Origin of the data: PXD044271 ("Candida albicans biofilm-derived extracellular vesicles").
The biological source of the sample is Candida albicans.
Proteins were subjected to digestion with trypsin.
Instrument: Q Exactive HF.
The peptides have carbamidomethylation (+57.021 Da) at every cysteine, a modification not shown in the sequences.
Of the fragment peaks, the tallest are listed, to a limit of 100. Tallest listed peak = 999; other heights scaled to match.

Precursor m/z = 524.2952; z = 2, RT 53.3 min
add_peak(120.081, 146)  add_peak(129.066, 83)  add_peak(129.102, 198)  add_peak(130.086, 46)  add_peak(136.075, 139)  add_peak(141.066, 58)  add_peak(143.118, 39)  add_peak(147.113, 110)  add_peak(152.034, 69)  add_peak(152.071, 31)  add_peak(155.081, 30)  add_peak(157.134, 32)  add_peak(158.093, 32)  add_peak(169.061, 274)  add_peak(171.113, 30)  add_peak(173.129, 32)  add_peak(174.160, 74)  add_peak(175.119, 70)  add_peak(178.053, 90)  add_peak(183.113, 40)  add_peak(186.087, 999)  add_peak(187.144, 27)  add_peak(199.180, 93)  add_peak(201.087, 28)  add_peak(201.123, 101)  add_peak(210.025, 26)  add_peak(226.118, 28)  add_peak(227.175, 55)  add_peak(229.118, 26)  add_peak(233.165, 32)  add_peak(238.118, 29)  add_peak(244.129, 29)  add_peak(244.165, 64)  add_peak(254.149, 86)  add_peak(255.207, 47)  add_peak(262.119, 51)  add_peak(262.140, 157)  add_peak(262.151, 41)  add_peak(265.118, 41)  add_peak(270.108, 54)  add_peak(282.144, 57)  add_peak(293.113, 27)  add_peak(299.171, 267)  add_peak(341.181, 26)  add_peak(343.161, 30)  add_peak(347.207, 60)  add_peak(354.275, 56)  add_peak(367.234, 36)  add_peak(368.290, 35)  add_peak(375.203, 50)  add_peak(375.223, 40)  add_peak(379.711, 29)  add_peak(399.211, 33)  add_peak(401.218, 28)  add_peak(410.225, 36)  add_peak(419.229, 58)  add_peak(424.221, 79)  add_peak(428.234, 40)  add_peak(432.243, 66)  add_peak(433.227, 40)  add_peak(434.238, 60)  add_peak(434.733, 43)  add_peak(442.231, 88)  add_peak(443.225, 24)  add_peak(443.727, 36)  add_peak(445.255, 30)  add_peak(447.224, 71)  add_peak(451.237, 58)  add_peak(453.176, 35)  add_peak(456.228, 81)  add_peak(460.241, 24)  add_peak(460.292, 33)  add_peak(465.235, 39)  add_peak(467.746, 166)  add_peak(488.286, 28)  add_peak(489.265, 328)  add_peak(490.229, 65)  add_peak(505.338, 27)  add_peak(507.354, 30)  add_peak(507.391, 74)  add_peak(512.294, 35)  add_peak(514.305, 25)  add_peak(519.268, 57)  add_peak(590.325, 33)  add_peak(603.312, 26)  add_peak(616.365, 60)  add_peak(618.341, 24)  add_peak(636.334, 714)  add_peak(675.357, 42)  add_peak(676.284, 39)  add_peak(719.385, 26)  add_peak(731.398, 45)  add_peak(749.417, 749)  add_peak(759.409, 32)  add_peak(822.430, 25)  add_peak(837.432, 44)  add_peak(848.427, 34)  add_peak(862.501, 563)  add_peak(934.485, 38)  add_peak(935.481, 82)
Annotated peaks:
120.081	F immonium
129.102	y1-H2O
130.086	y1-NH3
143.118	internal GI-CO
147.113	y1
158.093	a2
169.061	b2-NH3
171.113	internal GI
186.087	b2
199.180	internal II-CO
201.123	internal ID-CO
227.175	internal II
229.118	internal ID
244.129	y2-H2O
262.119	internal FGG
262.140	y2
282.144	b3-NH3
299.171	b3
343.161	internal GGID
375.203	internal IFGG
375.223	y3
432.243	y4
489.265	y5
636.334	y6
749.417	y7
862.501	y8
Peptide call: GQIIFGGIDK
Assignment confidence: confident
Modified residues: none; Formula: C48H78N12O14; Calculated monoisotopic mass: 1046.5760 Da; Intensity explained: 60%; Backbone bonds with an ion: 8 of 9; Peptide ends: one end was not made by the enzyme